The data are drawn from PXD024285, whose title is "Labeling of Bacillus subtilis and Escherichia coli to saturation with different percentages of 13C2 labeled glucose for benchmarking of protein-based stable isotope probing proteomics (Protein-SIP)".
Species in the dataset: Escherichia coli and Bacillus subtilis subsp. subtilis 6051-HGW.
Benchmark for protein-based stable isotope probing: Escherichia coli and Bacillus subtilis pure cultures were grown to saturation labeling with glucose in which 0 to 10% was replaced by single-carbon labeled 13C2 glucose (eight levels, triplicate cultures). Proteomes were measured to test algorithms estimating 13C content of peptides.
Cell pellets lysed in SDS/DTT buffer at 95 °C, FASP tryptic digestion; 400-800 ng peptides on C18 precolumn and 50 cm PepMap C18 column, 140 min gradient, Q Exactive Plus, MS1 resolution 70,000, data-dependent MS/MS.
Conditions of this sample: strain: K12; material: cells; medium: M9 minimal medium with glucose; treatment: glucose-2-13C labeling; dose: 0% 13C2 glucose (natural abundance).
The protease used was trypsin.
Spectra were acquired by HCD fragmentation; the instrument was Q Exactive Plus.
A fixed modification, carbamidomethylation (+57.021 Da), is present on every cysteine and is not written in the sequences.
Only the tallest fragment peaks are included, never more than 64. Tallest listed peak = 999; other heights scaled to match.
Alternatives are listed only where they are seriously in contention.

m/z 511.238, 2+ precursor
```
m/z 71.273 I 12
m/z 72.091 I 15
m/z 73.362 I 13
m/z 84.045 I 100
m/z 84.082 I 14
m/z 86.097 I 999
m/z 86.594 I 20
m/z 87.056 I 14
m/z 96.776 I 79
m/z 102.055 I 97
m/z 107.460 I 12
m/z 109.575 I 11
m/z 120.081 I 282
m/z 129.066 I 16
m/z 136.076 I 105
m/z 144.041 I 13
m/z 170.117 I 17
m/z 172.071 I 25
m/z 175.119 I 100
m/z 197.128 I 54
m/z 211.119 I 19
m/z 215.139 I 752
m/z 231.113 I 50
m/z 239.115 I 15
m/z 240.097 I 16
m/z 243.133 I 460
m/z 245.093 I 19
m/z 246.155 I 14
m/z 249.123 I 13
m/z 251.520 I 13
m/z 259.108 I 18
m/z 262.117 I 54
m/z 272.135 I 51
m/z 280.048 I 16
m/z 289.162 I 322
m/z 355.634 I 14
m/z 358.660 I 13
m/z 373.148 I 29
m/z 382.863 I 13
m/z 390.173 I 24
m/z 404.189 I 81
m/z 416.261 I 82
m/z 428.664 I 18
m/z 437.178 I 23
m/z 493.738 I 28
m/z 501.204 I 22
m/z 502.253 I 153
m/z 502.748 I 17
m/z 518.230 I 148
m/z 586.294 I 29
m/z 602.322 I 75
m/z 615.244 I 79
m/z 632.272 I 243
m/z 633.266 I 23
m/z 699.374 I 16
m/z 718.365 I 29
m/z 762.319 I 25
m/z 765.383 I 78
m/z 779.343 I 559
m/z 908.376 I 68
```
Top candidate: LEFNNDNR, 0.99
Monoisotopic mass: 1020.4625 Da
Cleavages seen: 7 of 7
Neutral mass: 1020.461 Da
Fragment matches: y1 +R at 175.119, y2 +N at 289.162, y3 +D at 404.189, y4 +N at 518.230, y5 +N at 632.272, y6 +F at 779.343, y6 2+ at 390.173, y7 +E at 908.376, b2 +LE at 243.133, y2-NH3 at 272.135, y4-NH3 at 501.204, y5-NH3 at 615.244, y6-NH3 at 762.319, a2 at 215.139, int(FN) at 262.117, imm. E-H2O at 84.045, imm. L/I at 86.097, imm. N at 87.056, imm. E at 102.055, imm. F at 120.081